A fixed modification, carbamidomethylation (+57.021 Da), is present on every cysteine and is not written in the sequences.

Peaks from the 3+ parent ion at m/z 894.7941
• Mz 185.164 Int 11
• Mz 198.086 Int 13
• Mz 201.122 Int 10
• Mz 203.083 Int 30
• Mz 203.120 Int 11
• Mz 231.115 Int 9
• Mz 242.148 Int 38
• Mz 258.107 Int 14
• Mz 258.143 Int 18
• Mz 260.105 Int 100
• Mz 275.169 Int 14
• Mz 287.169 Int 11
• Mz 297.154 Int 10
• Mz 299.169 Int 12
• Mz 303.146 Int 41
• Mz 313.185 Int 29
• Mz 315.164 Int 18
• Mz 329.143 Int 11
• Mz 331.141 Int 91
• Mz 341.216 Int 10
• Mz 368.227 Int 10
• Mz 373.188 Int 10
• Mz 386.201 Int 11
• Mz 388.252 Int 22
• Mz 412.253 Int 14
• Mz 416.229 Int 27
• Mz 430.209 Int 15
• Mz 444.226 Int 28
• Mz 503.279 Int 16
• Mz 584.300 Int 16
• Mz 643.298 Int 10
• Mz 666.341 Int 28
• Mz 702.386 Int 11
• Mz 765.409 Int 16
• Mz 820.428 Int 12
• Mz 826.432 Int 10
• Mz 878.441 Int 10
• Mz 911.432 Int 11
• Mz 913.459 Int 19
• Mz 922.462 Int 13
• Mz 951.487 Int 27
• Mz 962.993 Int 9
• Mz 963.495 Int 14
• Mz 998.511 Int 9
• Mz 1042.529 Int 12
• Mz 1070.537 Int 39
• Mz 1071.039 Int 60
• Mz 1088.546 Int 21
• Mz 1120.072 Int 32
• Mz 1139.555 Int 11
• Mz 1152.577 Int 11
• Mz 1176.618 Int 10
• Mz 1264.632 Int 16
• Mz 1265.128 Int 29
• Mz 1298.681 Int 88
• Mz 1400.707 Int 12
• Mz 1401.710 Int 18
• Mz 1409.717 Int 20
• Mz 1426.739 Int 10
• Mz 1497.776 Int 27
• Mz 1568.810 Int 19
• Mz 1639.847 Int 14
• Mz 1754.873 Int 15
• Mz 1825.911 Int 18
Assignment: AMGAIVGSAVADAAAQPLHWVYDLQK
Posterior probability: 99%
Calculated monoisotopic mass: 2681.3636 Da | Intensity explained: 74% | Bonds covered: 21 of 25 | Protein match: Selenoprotein J (selenoj, A0A671Y2R8) | Location: 9-34 | Protein's organism: Sparus aurata | Precursor neutral mass: 2681.360 Da | Residues the ladder does not order: A1-M2, G7-S8, P17-L18, Q25-K26
Peak identities: 275.17 [y2+], 388.25 [y3+], 503.28 [y4+], 666.34 [y5+], 765.41 [y6+], 951.49 [y7+], 1088.55 [y8+], 1298.68 [y10+], 1426.74 [y11+], 1497.78 [y12+], 1568.81 [y13+], 1639.85 [y14+], 820.43 [y14++], 1754.87 [y15+], 1825.91 [y16+], 913.46 [y16++], 962.99 [y17++], 998.51 [y18++], 1070.54 [y20++], 1120.07 [y21++], 1176.62 [y22++], 203.08 [b2+], 260.11 [b3+], 331.14 [b4+], 444.23 [b5+], 258.14 [y2-NH3+], 1409.72 [y11-NH3+], 303.15 [a4+], 416.23 [a5+], 242.15 [int(LQ)], 258.11 [int(ADA)], 297.15 [int(AQP)], 315.16 [int(VGSA)], 329.14 [int(ADAA)], 341.22 [int(GAIV)], 373.19 [int(MGAI)], 963.50 [y17++ M+1], 1071.04 [y20++ M+1]

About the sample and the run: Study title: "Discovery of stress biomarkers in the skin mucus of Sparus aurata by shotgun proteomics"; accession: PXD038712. Sample: Sparus aurata. Sample details: material: skin mucus; treatment: hypoxia. Enzyme: trypsin. Source instrument: Q Exactive.